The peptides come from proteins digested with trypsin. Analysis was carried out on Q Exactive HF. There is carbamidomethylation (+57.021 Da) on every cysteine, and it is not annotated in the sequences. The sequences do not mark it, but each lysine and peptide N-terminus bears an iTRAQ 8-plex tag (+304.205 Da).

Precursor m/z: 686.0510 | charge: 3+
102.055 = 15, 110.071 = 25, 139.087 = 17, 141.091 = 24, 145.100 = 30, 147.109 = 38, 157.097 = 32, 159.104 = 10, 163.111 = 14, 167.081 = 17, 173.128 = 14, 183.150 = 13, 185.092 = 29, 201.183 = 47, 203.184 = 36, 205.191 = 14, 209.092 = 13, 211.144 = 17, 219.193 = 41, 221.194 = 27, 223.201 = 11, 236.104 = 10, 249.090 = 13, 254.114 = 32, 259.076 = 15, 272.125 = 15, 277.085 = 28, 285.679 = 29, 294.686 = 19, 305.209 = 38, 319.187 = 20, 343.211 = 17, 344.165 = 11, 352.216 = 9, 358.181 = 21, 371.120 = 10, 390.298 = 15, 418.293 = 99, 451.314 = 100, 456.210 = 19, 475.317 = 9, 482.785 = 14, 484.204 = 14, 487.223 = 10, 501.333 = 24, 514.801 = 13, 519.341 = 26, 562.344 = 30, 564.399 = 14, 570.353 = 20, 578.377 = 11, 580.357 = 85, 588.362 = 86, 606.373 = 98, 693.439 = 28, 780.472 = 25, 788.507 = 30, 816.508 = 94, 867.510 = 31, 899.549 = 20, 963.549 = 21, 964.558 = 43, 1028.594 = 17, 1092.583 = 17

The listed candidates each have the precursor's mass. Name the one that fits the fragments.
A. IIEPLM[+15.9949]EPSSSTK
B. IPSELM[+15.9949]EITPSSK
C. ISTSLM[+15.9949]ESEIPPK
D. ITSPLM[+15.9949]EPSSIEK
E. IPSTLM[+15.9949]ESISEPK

Answer: D

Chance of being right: 0.99
Fragment ions: immonium E = 102.06, internal-SP-CO = 157.10, internal-SP-H2O = 167.08, internal-PL-CO = 183.15, internal-SP = 185.09, internal-PL = 211.14, internal-M[+15.9949]E-CO = 249.09, internal-M[+15.9949]E = 277.09, cleaved tag = 305.21, a1 = 390.30, b1 = 418.29, y1 = 451.31, y6^2 = 482.79, internal-PLM[+15.9949]E = 487.22, b2-H2O = 501.33, b2 = 519.34, y2-H2O = 562.34, a3 = 578.38, y2 = 580.36, b3-H2O = 588.36, b3 = 606.37, y3 = 693.44, y4 = 780.47, b5 = 816.51, y5 = 867.51, b6-CH4SO = 899.55, b6 = 963.55, y6 = 964.56, b7-CH4SO = 1028.59, b7 = 1092.58